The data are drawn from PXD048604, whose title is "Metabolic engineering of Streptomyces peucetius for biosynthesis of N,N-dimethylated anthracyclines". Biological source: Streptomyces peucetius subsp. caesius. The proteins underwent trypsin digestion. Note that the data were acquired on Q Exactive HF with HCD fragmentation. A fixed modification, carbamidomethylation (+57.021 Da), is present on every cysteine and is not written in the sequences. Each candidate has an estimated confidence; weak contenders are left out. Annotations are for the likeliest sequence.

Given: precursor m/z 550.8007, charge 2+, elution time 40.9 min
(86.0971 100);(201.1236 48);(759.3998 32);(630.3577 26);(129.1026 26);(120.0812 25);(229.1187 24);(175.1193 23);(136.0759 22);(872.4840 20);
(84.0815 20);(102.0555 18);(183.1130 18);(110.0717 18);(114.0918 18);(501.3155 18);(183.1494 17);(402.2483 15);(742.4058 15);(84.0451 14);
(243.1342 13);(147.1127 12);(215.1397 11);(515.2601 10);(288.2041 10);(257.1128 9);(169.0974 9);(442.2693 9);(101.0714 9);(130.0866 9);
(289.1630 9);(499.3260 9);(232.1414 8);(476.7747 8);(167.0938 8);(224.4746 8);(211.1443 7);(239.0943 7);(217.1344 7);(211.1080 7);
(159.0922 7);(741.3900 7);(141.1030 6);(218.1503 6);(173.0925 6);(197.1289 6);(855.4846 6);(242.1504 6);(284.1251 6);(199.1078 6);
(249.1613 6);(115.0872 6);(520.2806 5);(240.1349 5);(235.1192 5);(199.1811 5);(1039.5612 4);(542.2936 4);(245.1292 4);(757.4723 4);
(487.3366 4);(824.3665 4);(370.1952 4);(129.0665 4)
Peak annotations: y1 (175.1193), y2 (289.1630), y3 (402.2483), y4 (501.3155), y5 (630.3577), y6 (759.3998), y7 (872.4840), b2 (229.1187), y6-H2O (741.3900), b2-H2O (211.1080), a1 (102.0555), a2 (201.1236), precursor-NH3²⁺ (542.2936), int(IE-CO) (215.1397), int(IE) (243.1342), immonium E-H2O (84.0451), immonium L/I (86.0971)
Best hit: EVIEEVLNR
Probability correct: 99%
Mods: none
Intensity explained: 47%
Backbone bonds with an ion: 7 of 8
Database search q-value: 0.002
Taxon: Streptomyces peucetius
Measured neutral mass: 1099.587 Da
Stretches of unproven order: E1-V2